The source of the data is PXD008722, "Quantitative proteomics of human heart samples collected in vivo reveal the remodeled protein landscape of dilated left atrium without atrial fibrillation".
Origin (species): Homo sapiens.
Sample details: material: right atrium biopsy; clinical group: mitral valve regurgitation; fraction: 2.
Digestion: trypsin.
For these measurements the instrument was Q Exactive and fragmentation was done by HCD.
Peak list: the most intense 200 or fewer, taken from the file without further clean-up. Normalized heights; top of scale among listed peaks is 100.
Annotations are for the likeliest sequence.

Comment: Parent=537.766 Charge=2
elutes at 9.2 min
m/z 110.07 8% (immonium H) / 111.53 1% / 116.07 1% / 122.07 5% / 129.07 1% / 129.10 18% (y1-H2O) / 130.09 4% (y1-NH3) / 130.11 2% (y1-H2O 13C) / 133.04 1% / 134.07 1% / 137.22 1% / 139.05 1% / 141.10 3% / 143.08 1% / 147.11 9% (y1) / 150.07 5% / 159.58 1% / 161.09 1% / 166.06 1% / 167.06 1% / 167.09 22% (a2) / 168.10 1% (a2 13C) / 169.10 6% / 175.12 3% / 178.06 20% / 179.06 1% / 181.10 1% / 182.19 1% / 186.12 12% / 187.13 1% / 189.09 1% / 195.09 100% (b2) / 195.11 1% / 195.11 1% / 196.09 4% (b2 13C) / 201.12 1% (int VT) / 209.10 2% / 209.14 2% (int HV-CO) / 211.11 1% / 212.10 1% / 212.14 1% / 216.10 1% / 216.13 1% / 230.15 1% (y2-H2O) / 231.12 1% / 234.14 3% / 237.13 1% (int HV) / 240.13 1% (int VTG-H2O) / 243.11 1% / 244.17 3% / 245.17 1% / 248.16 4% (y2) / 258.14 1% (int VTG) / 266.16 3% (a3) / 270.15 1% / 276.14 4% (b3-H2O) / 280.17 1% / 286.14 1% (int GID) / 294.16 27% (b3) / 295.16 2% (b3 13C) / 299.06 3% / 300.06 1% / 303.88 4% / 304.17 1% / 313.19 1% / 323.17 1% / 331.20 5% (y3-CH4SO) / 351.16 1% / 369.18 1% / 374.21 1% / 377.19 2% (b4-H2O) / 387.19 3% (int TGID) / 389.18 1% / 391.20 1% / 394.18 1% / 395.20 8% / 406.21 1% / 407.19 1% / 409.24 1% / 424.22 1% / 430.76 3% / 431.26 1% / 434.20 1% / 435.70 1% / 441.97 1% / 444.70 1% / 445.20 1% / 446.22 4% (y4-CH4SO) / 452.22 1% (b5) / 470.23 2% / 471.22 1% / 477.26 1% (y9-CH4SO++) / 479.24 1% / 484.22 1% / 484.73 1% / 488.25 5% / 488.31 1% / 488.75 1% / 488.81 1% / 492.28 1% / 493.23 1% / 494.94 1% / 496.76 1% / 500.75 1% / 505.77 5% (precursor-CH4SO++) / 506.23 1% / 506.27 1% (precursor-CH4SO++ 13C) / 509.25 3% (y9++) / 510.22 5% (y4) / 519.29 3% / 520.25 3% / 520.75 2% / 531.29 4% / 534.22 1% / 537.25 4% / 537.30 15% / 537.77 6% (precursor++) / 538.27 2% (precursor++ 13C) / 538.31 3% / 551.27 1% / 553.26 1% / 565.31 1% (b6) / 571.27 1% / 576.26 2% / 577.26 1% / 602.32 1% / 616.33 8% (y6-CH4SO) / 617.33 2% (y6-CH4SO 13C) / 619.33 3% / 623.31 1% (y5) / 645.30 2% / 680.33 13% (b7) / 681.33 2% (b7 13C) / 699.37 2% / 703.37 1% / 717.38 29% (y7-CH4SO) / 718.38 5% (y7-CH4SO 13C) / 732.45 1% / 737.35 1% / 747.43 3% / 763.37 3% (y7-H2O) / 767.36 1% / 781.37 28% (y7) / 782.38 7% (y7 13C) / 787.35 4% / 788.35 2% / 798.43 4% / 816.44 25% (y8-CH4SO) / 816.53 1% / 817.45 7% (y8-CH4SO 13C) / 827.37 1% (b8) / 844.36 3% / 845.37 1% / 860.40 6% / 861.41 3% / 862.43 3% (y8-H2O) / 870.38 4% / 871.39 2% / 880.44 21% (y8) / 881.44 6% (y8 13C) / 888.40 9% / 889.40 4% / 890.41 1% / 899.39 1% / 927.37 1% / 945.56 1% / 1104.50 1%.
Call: GHVTGIDM(+15.99)TK [99%]
Elemental formula: C44H75N13O16S
Share of listed intensity explained: 64%
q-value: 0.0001
Observed mass: 1073.517 Da